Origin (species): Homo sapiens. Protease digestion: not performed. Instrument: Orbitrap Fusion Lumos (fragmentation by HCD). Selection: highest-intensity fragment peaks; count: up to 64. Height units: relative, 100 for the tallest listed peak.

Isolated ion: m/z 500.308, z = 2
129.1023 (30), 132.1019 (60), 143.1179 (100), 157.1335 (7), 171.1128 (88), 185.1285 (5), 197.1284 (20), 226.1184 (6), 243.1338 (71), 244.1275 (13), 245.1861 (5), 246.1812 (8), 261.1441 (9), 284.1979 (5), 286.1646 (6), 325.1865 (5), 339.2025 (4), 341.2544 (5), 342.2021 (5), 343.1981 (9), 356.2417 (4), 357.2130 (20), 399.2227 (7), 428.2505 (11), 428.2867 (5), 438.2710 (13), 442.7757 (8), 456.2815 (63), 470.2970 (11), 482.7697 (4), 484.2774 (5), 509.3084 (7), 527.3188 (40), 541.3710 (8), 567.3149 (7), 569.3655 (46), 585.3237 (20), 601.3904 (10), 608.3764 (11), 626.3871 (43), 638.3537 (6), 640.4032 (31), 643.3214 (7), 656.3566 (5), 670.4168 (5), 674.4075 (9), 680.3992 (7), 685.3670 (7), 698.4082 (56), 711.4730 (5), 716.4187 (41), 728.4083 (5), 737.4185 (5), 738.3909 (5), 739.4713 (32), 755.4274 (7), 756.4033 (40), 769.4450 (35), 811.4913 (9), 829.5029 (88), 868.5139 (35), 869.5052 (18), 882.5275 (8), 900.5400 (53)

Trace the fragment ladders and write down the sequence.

Precursor m/z = 500.308, charge = 2+, neutral mass = 998.601 Da.

y series | from C-terminus | start H2O + H+ (19.018):
y1 132.1019: +113.0841 = L/I
y2 261.1441: +129.0422 = E
y(n) 601.3904: +340.2463 = residues not identified by this step
y(n) 716.4187: +115.0283 = D
y(n) 829.5029: +113.0842 = L/I
y(n) 900.5400: +71.0371 = A
From the last y ion up to MH+: 99.07 = V

b fragments, read from the N-terminus, starting with one proton (1.007):
b2 171.1128: +170.1055 = a gap that could be A + V, or G + L/I
b3 284.1979: +113.0851 = L/I
b4 399.2227: +115.0248 = D
b5 527.3188: +128.0961 = K
b6 626.3871: +99.0683 = V
b7 739.4713: +113.0842 = L/I
b8 868.5139: +129.0426 = E
What is left from the last b ion to MH+ less water: 113.08 = L/I

Peptide matched to the spectrum: VALDKVIEI, computed mass 998.601 Da. The steps do not tell L from I, so the letters chosen there are not shown by the ladders.

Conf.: confident, 99%
Ion assignments:
132.10	y1 +I
261.14	y2 +E
601.39	y5 +KVI
716.42	y6 +D
829.50	y7 +L
900.54	y8 +A
171.11	b2 +VA
284.20	b3 +L
399.22	b4 +D
527.32	b5 +K
626.39	b6 +V
739.47	b7 +I
868.51	b8 +E
243.13	y2-H2O
698.41	y6-H2O
811.49	y7-H2O
882.53	y8-H2O
509.31	b5-H2O
608.38	b6-H2O
143.12	a2
711.47	a7
157.13	internal AL-CO
185.13	internal AL
244.13	internal DK
341.25	internal KVI
342.20	internal VIE
343.20	internal DKV
357.21	internal LDK
428.25	internal ALDK
456.28	internal LDKV
470.30	internal KVIE